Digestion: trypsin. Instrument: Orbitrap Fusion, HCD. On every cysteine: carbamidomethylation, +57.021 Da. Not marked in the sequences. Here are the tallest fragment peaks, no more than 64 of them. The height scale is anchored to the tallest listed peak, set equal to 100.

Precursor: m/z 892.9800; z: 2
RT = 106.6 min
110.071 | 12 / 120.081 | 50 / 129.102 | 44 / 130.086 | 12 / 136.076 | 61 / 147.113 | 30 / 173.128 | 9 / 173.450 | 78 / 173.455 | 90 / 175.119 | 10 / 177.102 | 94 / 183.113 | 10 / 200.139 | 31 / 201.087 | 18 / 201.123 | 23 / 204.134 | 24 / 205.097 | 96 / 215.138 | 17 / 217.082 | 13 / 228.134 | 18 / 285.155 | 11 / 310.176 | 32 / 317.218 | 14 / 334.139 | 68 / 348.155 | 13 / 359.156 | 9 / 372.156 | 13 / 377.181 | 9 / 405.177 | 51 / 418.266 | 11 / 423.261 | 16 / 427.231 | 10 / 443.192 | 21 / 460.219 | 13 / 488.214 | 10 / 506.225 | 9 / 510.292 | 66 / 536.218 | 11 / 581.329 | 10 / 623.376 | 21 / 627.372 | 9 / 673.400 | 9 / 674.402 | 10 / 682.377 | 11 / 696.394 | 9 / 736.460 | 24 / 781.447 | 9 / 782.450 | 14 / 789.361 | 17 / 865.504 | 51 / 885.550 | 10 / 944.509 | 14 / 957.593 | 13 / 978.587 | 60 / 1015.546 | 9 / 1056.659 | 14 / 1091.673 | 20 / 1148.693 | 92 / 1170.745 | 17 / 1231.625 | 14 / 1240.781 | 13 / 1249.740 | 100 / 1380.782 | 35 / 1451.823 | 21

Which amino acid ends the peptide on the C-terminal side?
K, that is, lysine.

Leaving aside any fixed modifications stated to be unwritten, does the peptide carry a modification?
None to report.

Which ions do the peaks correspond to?
imm. F at 120.081 | y(1)-H2O at 129.102 | y(1)-NH3 at 130.086 | imm. Y at 136.076 | y(1) at 147.113 | int IS-CO at 173.128 | a(2) at 177.102 | int IS-H2O at 183.113 | int EA at 201.087 | int IS at 201.123 | b(2) at 205.097 | y(2) at 310.176 | b(3) at 334.139 | int FEA at 348.155 | a(4) at 377.181 | b(4) at 405.177 | y(3) at 423.261 | y(4) at 510.292 | b(5) at 536.218 | y(5) at 623.376 | y(12)-NH3^2 at 682.377 | y(6) at 736.460 | b(8)-H2O at 789.361 | y(7) at 865.504 | y(8) at 978.587 | y(9) at 1091.673 | y(10) at 1148.693 | y(11) at 1249.740 | y(12) at 1380.782 | y(13) at 1451.823

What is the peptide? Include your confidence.
  GFEAMTGLIELISLYK | 0.99